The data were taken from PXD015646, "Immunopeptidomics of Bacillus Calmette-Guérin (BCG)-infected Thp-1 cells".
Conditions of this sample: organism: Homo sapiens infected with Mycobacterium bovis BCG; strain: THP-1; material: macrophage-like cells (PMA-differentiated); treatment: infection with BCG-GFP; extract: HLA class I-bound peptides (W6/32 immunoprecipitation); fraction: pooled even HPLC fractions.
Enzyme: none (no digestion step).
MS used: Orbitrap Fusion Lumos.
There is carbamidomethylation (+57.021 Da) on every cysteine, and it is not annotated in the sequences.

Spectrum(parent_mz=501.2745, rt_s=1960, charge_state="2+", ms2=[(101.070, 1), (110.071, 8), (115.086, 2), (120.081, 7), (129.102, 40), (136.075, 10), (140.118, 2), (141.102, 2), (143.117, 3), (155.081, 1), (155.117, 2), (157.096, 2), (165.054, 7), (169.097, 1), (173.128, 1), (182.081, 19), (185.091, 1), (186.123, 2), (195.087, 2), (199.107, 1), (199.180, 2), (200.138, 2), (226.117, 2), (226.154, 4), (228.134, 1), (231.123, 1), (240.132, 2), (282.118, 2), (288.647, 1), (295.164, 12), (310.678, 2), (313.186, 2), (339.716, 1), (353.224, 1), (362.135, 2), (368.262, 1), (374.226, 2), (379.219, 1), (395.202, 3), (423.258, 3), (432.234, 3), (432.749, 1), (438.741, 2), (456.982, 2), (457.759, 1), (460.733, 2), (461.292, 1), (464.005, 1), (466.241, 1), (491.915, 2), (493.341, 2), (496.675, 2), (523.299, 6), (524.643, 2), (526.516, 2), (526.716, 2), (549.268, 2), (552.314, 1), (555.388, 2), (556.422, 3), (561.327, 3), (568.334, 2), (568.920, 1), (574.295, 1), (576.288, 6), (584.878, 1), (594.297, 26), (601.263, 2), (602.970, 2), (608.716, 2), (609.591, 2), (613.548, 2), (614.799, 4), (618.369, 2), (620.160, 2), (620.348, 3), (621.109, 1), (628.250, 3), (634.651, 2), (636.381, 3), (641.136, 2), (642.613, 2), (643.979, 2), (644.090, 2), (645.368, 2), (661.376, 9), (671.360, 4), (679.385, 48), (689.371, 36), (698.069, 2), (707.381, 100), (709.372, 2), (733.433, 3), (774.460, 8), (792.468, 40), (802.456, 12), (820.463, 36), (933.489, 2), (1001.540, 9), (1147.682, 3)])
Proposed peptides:
  SPKHGSIIY, 0.99
Molecular formula: C46H72N12O13
Explained intensity: 59%
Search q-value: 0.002
Neutral mass: 1000.534 Da
Residues whose order the peaks leave open: H4-S6
Peaks accounted for: 707.38 [b7], 679.39 [a7], 792.47 [a8], 820.46 [b8], 594.30 [b6], 182.08 [y1], 295.16 [y2], 802.46 [b8-H2O], 136.08 [imm(Y)], 1001.54 [parent], 110.07 [imm(H)], 576.29 [b6-H2O], 226.15 [PK internal], 620.35 [PKHGSI internal], 432.23 [b4-H2O], 395.20 [HGSI internal], 313.19 [b3], 157.10 [a2], 282.12 [HGS internal], 195.09 [HG internal], 457.76 [y8²⁺], 288.65 [b6-H2O²⁺], 185.09 [b2]